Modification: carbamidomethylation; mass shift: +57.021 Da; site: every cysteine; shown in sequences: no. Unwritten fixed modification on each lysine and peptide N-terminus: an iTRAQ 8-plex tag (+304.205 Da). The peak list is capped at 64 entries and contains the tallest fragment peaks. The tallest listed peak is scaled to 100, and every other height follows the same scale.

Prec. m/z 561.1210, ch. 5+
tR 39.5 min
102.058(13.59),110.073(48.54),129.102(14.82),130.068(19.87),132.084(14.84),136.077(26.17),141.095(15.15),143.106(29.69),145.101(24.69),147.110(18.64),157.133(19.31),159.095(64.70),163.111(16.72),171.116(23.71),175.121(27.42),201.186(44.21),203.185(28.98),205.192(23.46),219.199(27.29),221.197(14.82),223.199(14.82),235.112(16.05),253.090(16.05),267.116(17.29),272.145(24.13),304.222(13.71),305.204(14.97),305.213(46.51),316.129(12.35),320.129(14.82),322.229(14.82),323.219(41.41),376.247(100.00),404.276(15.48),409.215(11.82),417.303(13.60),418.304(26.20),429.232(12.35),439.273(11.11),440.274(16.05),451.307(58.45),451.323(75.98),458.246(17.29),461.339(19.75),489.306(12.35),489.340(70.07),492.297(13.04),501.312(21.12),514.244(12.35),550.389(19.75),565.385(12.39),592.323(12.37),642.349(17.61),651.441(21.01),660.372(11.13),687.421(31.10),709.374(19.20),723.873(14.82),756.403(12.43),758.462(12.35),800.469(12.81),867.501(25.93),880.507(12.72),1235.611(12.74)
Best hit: ALAPTWEQLALGLEHSETVK 0.90
Modified residues: only the fixed ones; Elemental formula: C113[13C]14H205N31[15N]2O37; Calculated monoisotopic mass: 2800.5585 Da; Mass error: +3.6 ppm; Explained intensity: 29%; Bond coverage: 7 of 19; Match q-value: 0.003; From protein: protein disulfide-isomerase (TXNDC5, A0ABI7XHH0); Position in protein: 225-244; Species: Felis catus; Stretches of unproven order: A3-T5, W6-H15, S16-E17
Peaks accounted for: immonium H = 110.07; intact tag = 305.21; b1 = 376.25; y1 = 451.32; a2 = 461.34; b2 = 489.34; y2 = 550.39; y3 = 651.44; b5 = 758.46; y5 = 867.50

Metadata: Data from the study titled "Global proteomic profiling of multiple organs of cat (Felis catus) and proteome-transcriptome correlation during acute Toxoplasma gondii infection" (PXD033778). Organism: Felis catus. Conditions of this sample: time: 7 days post-infection. Cleaved with trypsin. The experiment used TripleTOF 5600 as its mass spectrometer.